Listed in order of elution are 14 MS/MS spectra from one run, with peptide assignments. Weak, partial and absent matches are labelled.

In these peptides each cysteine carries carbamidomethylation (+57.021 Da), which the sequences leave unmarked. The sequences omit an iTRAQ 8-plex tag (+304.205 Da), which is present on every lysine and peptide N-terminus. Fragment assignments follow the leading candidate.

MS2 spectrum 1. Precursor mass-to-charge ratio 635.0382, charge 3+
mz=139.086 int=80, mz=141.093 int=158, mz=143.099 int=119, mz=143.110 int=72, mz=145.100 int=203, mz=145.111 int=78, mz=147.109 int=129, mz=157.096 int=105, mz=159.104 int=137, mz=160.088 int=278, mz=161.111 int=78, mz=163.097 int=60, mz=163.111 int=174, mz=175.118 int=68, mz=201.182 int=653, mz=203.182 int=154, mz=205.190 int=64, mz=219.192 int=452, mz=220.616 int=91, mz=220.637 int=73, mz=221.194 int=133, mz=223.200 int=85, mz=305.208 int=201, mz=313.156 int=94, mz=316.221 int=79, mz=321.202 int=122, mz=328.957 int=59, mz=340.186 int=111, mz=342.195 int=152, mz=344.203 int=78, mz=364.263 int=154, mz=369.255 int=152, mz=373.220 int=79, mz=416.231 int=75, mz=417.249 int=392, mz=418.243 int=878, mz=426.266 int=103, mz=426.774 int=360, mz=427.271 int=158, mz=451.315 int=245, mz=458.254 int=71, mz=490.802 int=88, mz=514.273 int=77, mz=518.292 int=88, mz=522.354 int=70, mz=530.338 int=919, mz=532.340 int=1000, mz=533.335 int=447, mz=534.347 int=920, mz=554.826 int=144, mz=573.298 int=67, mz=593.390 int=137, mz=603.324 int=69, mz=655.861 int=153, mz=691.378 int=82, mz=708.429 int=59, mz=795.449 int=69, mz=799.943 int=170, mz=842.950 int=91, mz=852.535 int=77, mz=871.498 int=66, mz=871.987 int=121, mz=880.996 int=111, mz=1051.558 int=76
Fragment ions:
b2++ 426.774
y1 451.315
b6++ 655.861
b1++ 369.255
b4++ 554.826
y3 593.390
b3++ 490.802
b7++ 691.378
b2 852.535
y7 1051.558
y2 522.354
y5 795.449
Proposed peptide: KDQQSDAAK
Certainty: 0.90
Modified residues: only the fixed ones
Precursor error: -0.6 ppm
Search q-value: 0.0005
Observed mass: 1902.093 Da

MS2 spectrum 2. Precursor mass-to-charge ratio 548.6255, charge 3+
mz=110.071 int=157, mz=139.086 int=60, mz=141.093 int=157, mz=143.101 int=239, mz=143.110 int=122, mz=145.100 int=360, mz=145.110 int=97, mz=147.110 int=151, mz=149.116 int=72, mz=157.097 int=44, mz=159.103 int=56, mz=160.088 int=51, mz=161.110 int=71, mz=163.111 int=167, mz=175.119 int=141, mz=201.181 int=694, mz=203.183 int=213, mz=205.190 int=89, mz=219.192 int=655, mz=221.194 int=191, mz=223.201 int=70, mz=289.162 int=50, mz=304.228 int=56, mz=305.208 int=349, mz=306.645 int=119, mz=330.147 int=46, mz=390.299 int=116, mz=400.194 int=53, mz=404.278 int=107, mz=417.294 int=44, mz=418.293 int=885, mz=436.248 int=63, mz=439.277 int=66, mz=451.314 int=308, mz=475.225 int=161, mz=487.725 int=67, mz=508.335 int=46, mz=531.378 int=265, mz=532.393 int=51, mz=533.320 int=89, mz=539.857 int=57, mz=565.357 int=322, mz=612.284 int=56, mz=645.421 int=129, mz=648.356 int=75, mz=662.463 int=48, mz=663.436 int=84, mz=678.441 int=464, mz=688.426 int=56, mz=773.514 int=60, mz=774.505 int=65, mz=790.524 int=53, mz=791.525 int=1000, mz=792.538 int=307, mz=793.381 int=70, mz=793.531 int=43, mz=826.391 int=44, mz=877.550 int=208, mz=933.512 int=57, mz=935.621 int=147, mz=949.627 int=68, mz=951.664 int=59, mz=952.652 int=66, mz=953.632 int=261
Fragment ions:
y5 475.225
immonium H 110.071
y1 175.119
y6++ 306.645
b1 404.278
b2 533.320
b6 933.512
y6 612.284
y4-H2O 400.194
y3 289.162
y8 826.391
Proposed peptide: VEVSVDVHGEGGR
Certainty: 0.85
Modified residues: only the fixed ones
Precursor error: -2.1 ppm
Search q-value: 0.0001
Species: Penaeus vannamei
Observed mass: 1642.855 Da

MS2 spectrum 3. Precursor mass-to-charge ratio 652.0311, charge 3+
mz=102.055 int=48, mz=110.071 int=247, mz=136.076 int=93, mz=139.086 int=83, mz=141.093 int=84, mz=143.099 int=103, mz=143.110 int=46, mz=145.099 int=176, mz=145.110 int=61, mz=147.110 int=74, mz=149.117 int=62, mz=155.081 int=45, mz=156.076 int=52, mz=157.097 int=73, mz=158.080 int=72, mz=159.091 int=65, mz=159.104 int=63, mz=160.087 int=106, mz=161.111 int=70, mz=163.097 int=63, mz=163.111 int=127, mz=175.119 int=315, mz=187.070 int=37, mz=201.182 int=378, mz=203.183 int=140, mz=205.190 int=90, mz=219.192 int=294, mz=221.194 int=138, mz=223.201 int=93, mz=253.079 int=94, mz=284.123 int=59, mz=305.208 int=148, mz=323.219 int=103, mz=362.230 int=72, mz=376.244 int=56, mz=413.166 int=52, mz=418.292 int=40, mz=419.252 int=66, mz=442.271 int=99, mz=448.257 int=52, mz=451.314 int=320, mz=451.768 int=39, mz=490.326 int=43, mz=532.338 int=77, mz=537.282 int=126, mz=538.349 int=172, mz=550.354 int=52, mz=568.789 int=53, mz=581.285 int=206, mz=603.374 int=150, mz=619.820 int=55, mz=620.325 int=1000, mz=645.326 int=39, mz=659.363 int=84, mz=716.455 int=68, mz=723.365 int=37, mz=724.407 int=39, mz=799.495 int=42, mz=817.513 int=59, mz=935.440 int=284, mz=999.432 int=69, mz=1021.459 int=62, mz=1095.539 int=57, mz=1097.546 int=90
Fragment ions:
y1 451.314
y2 538.349
b3 603.374
b2 532.338
b4 716.455
b1 419.252
b5 817.513
y8++ 568.789
immonium E 102.055
b5-H2O 799.495
y4 724.407
Proposed peptide: NLAITPGEEGESK isolated at M+1
Certainty: 0.90
Modified residues: only the fixed ones
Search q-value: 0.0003
Species: Penaeus vannamei
Observed mass: 1953.071 Da (M+1 peak)

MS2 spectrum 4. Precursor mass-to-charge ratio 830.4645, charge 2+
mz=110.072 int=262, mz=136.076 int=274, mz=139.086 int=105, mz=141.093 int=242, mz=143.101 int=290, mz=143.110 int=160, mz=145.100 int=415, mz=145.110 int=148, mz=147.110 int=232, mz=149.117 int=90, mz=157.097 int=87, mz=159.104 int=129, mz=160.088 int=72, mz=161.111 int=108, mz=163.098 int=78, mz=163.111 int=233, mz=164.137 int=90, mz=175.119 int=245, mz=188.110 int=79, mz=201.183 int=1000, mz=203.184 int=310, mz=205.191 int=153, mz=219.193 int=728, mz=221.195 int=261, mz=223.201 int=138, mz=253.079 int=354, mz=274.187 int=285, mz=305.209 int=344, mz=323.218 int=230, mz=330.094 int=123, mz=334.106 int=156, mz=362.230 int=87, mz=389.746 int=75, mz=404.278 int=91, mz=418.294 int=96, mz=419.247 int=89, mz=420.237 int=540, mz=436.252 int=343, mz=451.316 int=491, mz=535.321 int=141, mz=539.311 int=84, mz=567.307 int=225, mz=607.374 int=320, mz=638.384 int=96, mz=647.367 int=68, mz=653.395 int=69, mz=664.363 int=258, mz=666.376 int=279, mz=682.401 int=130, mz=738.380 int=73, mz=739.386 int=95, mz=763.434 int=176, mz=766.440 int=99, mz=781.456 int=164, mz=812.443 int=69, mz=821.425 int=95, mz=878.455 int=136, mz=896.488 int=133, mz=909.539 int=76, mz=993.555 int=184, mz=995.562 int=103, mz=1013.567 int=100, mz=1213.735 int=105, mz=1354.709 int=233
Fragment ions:
b1 420.237
y1 451.316
intact tag 305.209
y3-H2O 607.374
b3 666.376
b2 567.307
y7 993.555
b4 763.434
y6 896.488
y4 682.401
a3 638.384
a2 539.311
Proposed peptide: DFVPVDGSSK isolated at M+1
Certainty: 0.95
Modified residues: only the fixed ones
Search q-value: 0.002
Species: Penaeus vannamei
Observed mass: 1658.914 Da (M+1 peak)

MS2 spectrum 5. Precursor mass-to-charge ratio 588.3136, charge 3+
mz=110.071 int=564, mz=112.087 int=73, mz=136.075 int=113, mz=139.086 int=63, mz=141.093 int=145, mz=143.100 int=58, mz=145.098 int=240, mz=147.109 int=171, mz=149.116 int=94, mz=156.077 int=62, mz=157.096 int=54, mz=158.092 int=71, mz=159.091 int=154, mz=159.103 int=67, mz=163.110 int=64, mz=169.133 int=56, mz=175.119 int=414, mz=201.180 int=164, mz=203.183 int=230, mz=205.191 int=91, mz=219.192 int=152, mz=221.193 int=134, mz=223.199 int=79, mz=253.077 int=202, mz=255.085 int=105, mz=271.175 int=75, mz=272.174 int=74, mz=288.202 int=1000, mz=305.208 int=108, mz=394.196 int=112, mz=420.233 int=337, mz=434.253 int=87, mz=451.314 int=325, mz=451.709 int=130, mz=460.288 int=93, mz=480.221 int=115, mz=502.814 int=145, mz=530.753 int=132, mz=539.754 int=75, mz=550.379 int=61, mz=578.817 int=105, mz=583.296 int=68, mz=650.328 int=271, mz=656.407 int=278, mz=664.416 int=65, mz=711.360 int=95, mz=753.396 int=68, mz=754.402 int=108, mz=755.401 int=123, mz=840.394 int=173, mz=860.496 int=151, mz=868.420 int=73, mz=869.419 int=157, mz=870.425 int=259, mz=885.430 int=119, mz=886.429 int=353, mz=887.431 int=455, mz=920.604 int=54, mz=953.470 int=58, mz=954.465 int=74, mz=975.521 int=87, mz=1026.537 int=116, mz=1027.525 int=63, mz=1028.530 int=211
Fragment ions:
immonium H 110.071
y1 175.119
y6 656.407
b3 650.328
y8 860.496
b5++ 451.709
b6++ 480.221
b4++ 394.196
y4 460.288
y9 975.521
b1 434.253
y5-H2O++ 271.175
immonium R-NH3 112.087
y1-NH3 158.092
Proposed peptide: ETDHN(deam)GFPVVVSR isolated at M+1
Certainty: 0.90
Modified residues: deamidation on N5
Species: Penaeus vannamei
Observed mass: 1761.919 Da (M+1 peak)

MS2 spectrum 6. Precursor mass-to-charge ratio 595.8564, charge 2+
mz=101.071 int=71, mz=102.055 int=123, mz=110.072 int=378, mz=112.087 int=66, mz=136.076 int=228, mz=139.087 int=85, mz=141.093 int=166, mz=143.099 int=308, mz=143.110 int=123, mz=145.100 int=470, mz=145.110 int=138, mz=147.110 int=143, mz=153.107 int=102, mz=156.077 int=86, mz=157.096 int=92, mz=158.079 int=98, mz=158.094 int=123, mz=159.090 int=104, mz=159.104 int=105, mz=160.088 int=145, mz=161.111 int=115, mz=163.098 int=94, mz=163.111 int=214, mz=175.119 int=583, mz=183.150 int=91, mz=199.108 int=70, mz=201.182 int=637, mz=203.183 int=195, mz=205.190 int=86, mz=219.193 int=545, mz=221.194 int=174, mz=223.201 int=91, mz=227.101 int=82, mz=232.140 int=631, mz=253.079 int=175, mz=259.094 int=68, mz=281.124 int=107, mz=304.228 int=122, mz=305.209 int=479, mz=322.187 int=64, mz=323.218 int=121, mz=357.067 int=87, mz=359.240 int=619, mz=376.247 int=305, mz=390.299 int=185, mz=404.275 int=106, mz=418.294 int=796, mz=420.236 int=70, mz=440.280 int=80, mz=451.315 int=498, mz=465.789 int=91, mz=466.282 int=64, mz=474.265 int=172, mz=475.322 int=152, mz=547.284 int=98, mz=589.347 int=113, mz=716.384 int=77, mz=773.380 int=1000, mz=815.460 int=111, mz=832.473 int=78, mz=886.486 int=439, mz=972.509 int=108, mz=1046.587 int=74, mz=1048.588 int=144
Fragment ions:
y3 359.240
y1 175.119
intact tag 305.209
b6-NH3 886.486
b1 376.247
y4 474.265
b2 475.322
y1-NH3 158.094
immonium E 102.055
y7 815.460
b5 832.473
y6 716.384
immonium R-NH3 112.087
Proposed peptide: AVLEN(deam)ALR
Certainty: 0.98
Modified residues: deamidation on N5
Precursor error: +0.8 ppm
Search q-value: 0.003
Observed mass: 1189.698 Da

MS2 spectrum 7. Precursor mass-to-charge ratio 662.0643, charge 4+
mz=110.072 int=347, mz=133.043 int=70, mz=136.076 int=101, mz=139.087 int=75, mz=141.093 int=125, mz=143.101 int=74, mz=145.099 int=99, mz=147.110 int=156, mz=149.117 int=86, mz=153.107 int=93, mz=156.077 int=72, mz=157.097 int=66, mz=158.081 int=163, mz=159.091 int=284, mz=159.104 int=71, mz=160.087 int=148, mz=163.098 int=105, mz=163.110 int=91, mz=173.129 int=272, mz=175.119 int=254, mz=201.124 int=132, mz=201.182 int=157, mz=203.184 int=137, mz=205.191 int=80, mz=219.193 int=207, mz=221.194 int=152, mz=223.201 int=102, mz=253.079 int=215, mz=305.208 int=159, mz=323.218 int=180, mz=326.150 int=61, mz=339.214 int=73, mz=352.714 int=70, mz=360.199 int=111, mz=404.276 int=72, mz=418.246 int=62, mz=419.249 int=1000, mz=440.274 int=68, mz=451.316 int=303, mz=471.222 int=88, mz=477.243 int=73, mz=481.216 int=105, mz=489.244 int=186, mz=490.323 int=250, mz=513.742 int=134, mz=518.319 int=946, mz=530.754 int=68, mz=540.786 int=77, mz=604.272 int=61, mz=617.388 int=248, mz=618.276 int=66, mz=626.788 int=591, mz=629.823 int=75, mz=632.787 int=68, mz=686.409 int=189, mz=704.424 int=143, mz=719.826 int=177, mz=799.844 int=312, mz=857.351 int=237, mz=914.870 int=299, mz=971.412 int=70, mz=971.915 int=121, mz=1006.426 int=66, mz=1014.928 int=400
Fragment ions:
b2 518.319
y10++ 626.788
y16++ 1014.928
immonium H 110.072
y12++ 799.844
y14++ 914.870
immonium W 159.091
int SL-CO 173.129
y1 175.119
a2 490.323
b3 617.388
y13++ 857.351
b4-H2O 686.409
y4 489.244
y11++ 719.826
b4 704.424
y8++ 513.742
int SL 201.124
y15++ M+1 971.915
y3 360.199
y15++ 971.412
immonium C(cam) 133.043
y10-NH3++ 618.276
y16-NH3++ 1006.426
y5 604.272
Proposed peptide: NVVSLDDCWPEHERDEQGR
Certainty: 0.99
Modified residues: only the fixed ones
Precursor error: +1.4 ppm
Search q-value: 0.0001
Species: Penaeus vannamei
Observed mass: 2644.228 Da

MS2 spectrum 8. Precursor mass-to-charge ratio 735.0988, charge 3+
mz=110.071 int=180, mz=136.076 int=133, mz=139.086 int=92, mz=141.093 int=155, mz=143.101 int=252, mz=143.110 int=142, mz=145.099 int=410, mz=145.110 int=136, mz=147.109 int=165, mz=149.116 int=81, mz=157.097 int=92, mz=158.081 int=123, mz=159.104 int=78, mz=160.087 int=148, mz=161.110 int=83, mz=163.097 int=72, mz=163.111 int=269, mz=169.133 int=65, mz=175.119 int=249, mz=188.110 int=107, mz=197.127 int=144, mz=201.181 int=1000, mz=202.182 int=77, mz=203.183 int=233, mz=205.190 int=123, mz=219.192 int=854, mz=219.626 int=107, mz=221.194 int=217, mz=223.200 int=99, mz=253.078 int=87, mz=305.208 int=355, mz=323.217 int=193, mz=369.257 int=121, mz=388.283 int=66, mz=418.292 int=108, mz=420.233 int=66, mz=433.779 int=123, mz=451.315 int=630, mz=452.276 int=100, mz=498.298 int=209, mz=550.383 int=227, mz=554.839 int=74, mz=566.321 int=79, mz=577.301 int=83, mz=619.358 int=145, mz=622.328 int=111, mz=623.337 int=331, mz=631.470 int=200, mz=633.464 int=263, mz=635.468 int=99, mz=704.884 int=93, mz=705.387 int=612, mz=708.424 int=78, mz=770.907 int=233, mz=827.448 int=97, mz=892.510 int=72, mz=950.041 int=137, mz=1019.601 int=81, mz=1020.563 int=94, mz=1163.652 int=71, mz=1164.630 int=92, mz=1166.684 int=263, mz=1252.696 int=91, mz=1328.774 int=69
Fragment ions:
y1 451.315
b7++ 705.387
intact tag 305.208
b8++ 770.907
y2 550.383
b3++ 498.298
b5++ 619.358
b2++ 433.779
b1++ 369.257
b9++ 827.448
b4++ 554.839
y5-NH3 892.510
Proposed peptide: KEELEGDMIVK
Certainty: 0.99
Modified residues: only the fixed ones
Precursor error: +2.2 ppm
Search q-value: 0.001
Species: Penaeus vannamei
Observed mass: 2202.275 Da

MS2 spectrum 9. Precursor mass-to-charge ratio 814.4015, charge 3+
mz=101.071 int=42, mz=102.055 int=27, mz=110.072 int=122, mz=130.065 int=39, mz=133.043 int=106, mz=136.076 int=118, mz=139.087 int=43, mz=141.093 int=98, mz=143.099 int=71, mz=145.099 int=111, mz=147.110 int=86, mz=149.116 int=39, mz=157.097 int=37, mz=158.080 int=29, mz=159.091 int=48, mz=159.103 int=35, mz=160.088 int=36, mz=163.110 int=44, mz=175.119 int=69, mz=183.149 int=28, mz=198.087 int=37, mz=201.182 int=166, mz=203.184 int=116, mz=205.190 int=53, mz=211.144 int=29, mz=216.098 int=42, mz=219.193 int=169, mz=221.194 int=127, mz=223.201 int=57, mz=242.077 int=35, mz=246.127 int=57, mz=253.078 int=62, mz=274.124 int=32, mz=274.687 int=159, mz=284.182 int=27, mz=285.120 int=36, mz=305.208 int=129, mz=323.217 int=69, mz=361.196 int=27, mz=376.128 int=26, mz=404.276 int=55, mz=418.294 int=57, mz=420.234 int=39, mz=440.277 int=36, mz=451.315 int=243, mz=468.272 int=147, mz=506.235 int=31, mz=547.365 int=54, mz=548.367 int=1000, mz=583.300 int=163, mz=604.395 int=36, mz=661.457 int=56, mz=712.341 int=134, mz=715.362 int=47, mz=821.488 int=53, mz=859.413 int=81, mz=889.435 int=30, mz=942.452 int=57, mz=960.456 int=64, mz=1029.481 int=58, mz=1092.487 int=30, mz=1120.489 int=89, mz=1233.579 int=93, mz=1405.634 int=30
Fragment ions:
y2 548.367
y1 451.315
b2 583.300
y2++ 274.687
b1 468.272
b3 712.341
intact tag 305.208
immonium Y 136.076
immonium C(cam) 133.043
b7 1233.579
b6 1120.489
b4 859.413
b5 960.456
b5-H2O 942.452
y3 661.457
y4 821.488
int SQ 216.098
immonium Q 101.071
int SQ-H2O 198.087
a1 440.277
b9 1405.634
a6 1092.487
int IP 211.144
int IP-CO 183.149
immonium E 102.055
int SQC 376.128
Proposed peptide: YN(deam)EFTCLN(deam)GSQCIPK
Certainty: 0.90
Modified residues: deamidation on N2 and deamidation on N8
Precursor error: -1.5 ppm
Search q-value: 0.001
Species: Penaeus vannamei
Observed mass: 2440.183 Da

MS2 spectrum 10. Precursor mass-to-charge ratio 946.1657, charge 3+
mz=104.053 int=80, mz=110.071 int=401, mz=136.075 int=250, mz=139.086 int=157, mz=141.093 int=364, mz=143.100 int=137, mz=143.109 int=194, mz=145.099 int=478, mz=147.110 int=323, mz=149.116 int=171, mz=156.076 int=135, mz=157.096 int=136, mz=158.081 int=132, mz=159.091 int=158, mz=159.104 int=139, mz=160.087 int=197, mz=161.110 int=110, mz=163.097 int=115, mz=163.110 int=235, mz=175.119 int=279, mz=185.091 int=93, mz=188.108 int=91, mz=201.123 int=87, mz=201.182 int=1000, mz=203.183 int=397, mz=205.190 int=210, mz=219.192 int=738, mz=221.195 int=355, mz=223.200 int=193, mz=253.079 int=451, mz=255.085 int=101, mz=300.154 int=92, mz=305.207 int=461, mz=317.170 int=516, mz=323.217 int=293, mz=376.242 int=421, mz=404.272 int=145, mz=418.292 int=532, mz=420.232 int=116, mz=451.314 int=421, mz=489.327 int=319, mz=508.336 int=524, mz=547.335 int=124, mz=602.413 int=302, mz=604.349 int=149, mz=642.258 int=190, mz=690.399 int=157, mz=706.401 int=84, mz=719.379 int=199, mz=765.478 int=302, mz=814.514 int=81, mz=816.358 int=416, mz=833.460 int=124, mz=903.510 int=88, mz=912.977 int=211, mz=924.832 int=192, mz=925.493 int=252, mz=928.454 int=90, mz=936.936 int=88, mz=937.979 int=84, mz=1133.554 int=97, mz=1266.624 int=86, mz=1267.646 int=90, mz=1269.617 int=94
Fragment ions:
b1 418.292
y2 508.336
y1 451.314
b11++ 912.977
b4 719.379
parent-CH4SO+++ 924.832
b7++ 690.399
b3 604.349
b2 547.335
y4-CH4SO 706.401
immonium M 104.053
Proposed peptide: LEGDLKDMEGQLEM(ox)N(deam)GK
Certainty: 0.85
Modified residues: oxidation on M14 and deamidation on N15
Precursor error: -0.3 ppm
Species: Penaeus vannamei
Observed mass: 2835.475 Da

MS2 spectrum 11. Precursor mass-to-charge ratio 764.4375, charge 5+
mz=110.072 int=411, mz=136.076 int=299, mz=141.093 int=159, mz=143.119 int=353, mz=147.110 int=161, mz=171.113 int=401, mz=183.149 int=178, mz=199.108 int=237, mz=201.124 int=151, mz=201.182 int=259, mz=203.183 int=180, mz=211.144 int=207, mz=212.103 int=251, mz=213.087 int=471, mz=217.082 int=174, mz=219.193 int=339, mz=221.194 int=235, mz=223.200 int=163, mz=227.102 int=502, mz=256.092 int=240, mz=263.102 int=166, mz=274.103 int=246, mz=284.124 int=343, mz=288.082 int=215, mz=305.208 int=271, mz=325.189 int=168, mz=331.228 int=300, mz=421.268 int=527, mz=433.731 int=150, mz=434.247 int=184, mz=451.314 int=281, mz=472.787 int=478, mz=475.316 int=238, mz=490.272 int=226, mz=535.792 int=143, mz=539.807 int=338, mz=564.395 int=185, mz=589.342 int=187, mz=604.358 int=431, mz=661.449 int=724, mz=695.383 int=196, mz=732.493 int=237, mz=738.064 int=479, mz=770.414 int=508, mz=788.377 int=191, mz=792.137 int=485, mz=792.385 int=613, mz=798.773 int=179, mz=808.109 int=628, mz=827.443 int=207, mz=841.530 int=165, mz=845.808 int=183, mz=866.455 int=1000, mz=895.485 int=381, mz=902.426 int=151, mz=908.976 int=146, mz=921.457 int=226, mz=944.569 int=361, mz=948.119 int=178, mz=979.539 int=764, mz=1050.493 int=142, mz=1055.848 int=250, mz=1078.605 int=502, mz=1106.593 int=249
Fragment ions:
y3 661.449
b16+++ 808.109
b15+++ 770.414
b14+++ 738.064
y6++ 472.787
immonium H 110.072
b10++ 895.485
y6 944.569
int PDA 284.124
y3++ 331.228
b14++ 1106.593
y4 732.493
b5 921.457
y2 564.395
b17+++ 845.808
Proposed peptide: EWSVDIHGEKPPVEPIILPEPDAPKL
Certainty: 0.90
Modified residues: only the fixed ones
Precursor error: +2.0 ppm
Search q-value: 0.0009
Species: Penaeus vannamei
Observed mass: 3817.151 Da

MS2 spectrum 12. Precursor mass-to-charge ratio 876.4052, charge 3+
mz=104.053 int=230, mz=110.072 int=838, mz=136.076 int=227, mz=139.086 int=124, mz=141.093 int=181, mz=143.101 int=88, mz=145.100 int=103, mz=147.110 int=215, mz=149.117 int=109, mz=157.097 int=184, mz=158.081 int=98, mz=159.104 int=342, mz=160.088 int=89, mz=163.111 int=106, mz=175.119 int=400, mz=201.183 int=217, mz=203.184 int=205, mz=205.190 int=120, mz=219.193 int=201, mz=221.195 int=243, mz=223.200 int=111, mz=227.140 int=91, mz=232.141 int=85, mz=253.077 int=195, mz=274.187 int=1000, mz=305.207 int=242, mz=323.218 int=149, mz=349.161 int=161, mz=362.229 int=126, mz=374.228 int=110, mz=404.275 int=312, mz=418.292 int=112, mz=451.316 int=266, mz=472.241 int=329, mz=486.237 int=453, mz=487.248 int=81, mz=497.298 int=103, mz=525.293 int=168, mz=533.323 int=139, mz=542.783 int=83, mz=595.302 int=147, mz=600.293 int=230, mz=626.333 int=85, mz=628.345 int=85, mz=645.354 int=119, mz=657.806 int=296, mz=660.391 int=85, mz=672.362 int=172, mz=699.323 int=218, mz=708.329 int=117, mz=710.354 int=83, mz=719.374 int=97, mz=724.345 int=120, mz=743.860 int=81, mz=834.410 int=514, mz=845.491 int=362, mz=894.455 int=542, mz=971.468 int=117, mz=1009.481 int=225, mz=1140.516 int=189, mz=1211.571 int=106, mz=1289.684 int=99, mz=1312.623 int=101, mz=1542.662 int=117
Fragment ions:
immonium H 110.072
y7 894.455
b5 834.410
b6++ 486.237
y1 175.119
b1 404.275
b9++ 657.806
b8++ 600.293
immonium M 104.053
y8 1009.481
b10-H2O++ 699.323
y9 1140.516
y4 595.302
b2 533.323
y5 724.345
b10++ 708.329
y13 1542.662
b6 971.468
y10 1211.571
y11 1312.623
b4 719.374
b7++ 542.783
b11++ 743.860
Proposed peptide: VEGEDHLDDTAMN(deam)GIELFCR isolated at M+1
Certainty: 0.90
Modified residues: deamidation on N13
Species: Penaeus vannamei
Observed mass: 2626.194 Da (M+1 peak)

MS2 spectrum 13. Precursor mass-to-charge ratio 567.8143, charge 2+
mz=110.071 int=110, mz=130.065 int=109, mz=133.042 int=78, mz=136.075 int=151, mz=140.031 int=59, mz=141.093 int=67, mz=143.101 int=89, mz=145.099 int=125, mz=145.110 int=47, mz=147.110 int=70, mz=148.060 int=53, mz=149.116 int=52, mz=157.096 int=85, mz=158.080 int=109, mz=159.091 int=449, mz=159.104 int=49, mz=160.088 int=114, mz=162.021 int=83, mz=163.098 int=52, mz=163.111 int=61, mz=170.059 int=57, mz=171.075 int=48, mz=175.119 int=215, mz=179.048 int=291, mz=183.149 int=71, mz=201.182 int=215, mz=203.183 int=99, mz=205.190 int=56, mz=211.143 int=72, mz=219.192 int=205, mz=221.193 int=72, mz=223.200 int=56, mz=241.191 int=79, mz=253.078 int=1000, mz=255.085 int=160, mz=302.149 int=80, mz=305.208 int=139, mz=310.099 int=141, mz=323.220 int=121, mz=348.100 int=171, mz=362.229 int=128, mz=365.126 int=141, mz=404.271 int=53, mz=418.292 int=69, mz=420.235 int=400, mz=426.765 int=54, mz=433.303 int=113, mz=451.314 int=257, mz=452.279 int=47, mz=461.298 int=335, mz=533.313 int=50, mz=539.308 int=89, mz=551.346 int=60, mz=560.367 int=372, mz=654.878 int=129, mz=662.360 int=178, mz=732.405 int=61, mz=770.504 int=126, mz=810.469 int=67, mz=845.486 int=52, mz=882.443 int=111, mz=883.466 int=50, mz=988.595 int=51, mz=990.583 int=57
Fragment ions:
immonium W 159.091
b3 560.367
b2 461.298
y1 179.048
y2 365.126
intact tag 305.208
b1 362.229
b5 770.504
a2 433.303
immonium C(cam) 133.042
Proposed peptide: GVVPLWC
Certainty: 0.95
Modified residues: only the fixed ones
Precursor error: -6.1 ppm
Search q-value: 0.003
Species: Penaeus vannamei
Observed mass: 1133.614 Da

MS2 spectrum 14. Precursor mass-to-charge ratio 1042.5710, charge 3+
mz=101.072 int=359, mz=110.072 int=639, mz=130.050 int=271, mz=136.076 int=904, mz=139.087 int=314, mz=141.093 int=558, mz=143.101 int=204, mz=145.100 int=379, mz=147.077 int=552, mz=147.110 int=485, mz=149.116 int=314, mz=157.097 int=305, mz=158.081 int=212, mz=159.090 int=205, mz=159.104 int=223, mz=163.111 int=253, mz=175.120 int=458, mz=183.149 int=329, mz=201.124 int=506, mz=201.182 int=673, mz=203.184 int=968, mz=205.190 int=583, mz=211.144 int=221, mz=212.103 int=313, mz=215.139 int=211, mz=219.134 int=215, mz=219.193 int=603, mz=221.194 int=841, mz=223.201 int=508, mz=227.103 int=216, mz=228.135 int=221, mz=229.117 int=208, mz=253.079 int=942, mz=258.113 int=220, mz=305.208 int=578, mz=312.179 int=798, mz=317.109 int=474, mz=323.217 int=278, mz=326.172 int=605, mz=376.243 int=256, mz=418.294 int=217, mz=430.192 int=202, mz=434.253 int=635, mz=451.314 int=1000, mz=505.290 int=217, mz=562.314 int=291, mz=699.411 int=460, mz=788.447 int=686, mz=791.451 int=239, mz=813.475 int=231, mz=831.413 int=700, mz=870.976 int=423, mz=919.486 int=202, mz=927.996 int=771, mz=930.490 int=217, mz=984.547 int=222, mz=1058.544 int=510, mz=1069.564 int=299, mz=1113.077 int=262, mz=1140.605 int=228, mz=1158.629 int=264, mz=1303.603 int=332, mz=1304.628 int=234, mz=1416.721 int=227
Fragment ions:
y1 451.314
immonium Y 136.076
b11++ 927.996
y4 788.447
b7++ 699.411
b10++ 870.976
immonium Q 101.072
y7 1158.629
b14++ 1113.077
b9++ 813.475
y7-H2O 1140.605
b12++ 984.547
b11-NH3++ 919.486
Proposed peptide: SKELTTEIDN(deam)NIEQISSYK
Certainty: 0.75
Observed mass: 3124.691 Da

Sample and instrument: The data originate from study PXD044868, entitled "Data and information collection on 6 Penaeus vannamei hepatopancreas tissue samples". Organism: Penaeus vannamei. Sample conditions: material: hepatopancreas; treatment: white spot syndrome virus infection; time: 12 h post infection. Proteins were cut into peptides with trypsin. Instrument | Q Exactive HF.